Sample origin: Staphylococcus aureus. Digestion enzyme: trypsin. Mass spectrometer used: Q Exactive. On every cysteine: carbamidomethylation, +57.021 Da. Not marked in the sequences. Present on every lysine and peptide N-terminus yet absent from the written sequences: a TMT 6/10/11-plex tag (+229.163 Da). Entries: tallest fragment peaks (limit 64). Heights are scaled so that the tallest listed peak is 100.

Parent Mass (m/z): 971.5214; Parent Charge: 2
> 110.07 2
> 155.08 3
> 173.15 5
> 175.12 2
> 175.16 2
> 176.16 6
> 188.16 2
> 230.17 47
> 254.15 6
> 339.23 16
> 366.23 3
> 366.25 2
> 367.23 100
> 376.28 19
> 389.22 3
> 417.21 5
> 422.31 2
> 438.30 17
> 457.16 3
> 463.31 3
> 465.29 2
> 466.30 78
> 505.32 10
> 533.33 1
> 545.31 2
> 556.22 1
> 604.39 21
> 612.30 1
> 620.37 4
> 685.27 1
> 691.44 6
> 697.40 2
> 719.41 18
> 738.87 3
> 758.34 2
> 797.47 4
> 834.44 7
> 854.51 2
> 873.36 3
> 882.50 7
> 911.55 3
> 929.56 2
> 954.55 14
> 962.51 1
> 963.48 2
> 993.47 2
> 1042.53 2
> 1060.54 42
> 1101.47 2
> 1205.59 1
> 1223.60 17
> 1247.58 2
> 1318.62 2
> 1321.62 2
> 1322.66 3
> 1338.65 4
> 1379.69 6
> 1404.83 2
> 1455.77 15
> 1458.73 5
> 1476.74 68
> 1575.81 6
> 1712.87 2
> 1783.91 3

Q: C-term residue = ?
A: That is lysine (K).

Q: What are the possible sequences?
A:
  HVPGVYPEDDVEK, 99%

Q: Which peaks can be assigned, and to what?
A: y_1 = 376.28; y_2 = 505.32; y_3 = 604.39; y_4 = 719.41; y_5 = 834.44; y_6 = 963.48; y_7 = 1060.54; y_8(2+) = 612.30; y_9 = 1322.66; y_10 = 1379.69; y_11 = 1476.74; y_11(2+) = 738.87; y_12 = 1575.81; b_1 = 367.23; b_2 = 466.30; b_4 = 620.37; b_6 = 882.50; b_10 = 1338.65; y_7-H2O = 1042.53; y_8-H2O = 1205.59; y_11-H2O = 1458.73; a_1 = 339.23; a_2 = 438.30; a_6 = 854.51; precursor-H2O(2+) = 962.51; int(PG) = 155.08; int(VPG) = 254.15; int(PGVY) = 417.21; int(PEDD) = 457.16; int(PEDDV) = 556.22; int(PEDDVE) = 685.27; immonium H = 110.07; whole tag = 230.17